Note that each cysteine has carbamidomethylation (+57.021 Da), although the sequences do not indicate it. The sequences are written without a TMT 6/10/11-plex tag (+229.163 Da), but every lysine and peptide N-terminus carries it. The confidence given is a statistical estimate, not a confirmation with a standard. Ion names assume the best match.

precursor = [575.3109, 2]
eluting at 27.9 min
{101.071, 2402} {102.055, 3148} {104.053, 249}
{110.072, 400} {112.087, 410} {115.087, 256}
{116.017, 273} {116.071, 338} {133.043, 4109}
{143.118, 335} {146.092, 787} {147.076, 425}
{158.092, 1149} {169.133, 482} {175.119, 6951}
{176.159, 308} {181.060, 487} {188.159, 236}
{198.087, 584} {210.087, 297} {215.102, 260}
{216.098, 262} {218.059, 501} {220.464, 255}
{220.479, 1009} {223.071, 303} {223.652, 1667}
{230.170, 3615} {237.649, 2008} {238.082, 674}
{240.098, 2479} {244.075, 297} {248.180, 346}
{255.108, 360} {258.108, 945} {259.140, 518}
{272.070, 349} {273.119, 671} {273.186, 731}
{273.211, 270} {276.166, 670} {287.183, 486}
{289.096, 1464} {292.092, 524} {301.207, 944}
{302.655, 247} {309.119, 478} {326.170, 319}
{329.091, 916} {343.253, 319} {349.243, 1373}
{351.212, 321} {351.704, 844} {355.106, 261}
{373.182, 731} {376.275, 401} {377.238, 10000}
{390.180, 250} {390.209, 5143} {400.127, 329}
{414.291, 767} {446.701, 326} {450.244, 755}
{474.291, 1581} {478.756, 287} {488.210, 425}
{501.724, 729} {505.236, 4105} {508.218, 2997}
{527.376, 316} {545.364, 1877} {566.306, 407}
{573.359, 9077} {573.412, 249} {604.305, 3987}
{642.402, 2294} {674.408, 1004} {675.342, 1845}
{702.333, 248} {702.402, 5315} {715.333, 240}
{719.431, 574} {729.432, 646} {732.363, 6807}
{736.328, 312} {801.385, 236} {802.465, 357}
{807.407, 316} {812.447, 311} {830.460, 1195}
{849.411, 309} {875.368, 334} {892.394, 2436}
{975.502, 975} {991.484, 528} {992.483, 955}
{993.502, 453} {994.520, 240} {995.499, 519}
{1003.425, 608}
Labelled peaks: y1 +R at 175.119, y4 +SMD at 508.218, y6 +ID at 736.328, y7 +I at 849.411, b1 +A at 301.207, b2 +I at 414.291, b3 +I at 527.376, b4 +D at 642.402, b5 +S at 729.432, b7 +MD at 975.502, y1-NH3 at 158.092, y2-NH3 at 273.119, a1 at 273.211, parent-H2O++ at 566.306, immonium M at 104.053, immonium R-NH3 at 112.087, tag ion at 230.170
Putative IDs:
#1 AIIDSMDR (0.99)
Modifications: only the fixed ones
Theoretical neutral mass: 1148.6062 Da
Precursor error: +0.9 ppm
Share of listed intensity explained: 19%
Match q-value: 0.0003
Likely interfering peptide: FPVEQCGAVDNTR, 3+, precursor 574.62. Ions: y2 at 276.166, y3 at 390.209, b2 at 474.291, y4 at 505.236, b3 at 573.359, y5 at 604.305, y6 at 675.342, b4 at 702.402, y7 at 732.363, b5 at 830.460, y8 at 892.394

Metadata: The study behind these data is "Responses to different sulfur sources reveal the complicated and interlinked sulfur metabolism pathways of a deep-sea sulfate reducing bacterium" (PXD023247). The origin of the sample is Oceanidesulfovibrio marinus. The sample: run type: fraction series; strain: CS1; material: cells. enzyme=trypsin. For these measurements the instrument was Q Exactive Plus and fragmentation was done by HCD.